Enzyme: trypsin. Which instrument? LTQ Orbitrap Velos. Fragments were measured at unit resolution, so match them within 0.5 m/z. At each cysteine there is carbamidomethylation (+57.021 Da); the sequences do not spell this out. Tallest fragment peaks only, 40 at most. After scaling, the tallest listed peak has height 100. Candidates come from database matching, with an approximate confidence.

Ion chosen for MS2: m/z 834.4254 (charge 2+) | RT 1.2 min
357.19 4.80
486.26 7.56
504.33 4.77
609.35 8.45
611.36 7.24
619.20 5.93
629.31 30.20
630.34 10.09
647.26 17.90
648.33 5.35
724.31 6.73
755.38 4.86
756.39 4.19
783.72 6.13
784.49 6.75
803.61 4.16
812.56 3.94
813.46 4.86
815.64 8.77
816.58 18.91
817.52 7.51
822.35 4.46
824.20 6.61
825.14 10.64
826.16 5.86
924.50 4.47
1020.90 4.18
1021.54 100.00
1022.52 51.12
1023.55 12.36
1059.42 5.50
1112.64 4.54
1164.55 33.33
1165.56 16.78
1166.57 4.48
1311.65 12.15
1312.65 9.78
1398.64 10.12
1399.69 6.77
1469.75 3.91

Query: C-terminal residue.
Lysine [K].

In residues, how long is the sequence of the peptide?
Peptide length = 15 residues.

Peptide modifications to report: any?
Yes (methylation on E6).

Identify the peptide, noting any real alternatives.
1. TPASFE[Methyl]PSIDYVVTK (0.90)

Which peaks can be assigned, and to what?
1021.54 → y9
1022.52 → y9 M+1
1164.55 → y10
629.31 → b6-H2O
647.26 → b6
1165.56 → y10 M+1
1311.65 → y11
825.14 → precursor-H2O²⁺
1398.64 → y12
630.34 → b6-H2O M+1
1312.65 → y11 M+1
609.35 → y5
486.26 → b5-H2O
1399.69 → y12 M+1
724.31 → y6
619.20 → a6
1059.42 → b10
648.33 → b6 M+1
813.46 → b8-H2O
357.19 → b4
504.33 → b5
924.50 → y8
1469.75 → y13

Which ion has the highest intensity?
It is y9 at m/z 1021.54: the last 9 residues (PSIDYVVTK), charge 1+.

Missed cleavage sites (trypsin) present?
There are none.

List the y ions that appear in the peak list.
y5, y6, y8, y9, y10, y11, y12 and y13.

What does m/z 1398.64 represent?
Peak at m/z 1398.64, assigned y12: the last 12 residues (SFEPSIDYVVTK), charge 1+.